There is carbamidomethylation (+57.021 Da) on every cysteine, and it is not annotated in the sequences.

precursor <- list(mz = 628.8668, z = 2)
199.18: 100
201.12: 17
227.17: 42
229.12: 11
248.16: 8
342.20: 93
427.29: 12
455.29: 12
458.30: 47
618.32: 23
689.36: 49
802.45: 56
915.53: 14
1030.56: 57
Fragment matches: {"y2 +TK": 248.16, "y4 +PI": 458.30, "y5 +C": 618.32, "y6 +A": 689.36, "y7 +L": 802.45, "y8 +I": 915.53, "y9 +D": 1030.56, "b2 +LL": 227.17, "b3 +D": 342.20, "b4 +I": 455.29, "a2": 199.18, "a4": 427.29, "int. LD-CO": 201.12, "int. LD": 229.12}
ID: LLDILACPITK (0.99)
Chemical formula: C57H101N13O16S
Calculated monoisotopic mass: 1255.7210 Da
Precursor mass error: -1.5 ppm
Intensity explained: 100%
Bond coverage: 7 of 10
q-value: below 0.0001
Taxon: Pseudomonas putida
Observed mass: 1255.719 Da

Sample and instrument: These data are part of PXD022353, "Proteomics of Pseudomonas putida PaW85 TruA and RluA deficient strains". Origin (species): Pseudomonas putida KT2440. Sample conditions: strain: PaW85 (KT2440 isogenic); material: whole cells; genotype: wild type; medium: M9 glucose + casamino acids; time: mid-log phase. Protease: trypsin. Mass spectrometer: LTQ Orbitrap XL.